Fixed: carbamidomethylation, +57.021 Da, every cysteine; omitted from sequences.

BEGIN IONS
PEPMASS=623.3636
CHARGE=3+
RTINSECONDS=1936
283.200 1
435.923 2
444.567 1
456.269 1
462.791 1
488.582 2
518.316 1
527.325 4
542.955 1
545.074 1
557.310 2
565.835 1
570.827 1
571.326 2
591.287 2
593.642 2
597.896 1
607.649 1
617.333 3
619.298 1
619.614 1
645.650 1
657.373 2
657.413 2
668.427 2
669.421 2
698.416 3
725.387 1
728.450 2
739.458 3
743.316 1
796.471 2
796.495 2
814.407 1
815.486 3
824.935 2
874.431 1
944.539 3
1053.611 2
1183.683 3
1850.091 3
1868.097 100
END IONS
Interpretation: RAVELVAGKESAIAQVAR
Conf.: 90%
Chemical formula: C80H142N26O25 | Monoisotopic mass: 1867.0639 Da | Intensity explained: 73% | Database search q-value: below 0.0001 | Measured neutral mass: 1867.069 Da
Ions assigned: 456.269 is b(4), 462.791 is b(9)^2+, 518.316 is b(10)-18^2+, 570.827 is b(11)^2+, 657.413 is y(6), 668.427 is b(6), 698.416 is b(14)^2+, 728.450 is y(7), 739.458 is b(7), 796.471 is b(8), 815.486 is y(8), 944.539 is y(9), 1053.611 is b(10), 1868.097 is precursor

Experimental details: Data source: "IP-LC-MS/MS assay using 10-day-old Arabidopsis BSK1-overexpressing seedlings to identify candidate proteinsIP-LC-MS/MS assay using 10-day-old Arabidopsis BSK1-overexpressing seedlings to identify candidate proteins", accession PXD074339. Sample organism: Arabidopsis thaliana. Recorded for this sample: material: seedlings; time: 10 days; extract: anti-GFP immunoprecipitation. The proteins were cleaved with trypsin. MS/MS on timsTOF Pro, fragmentation by CID.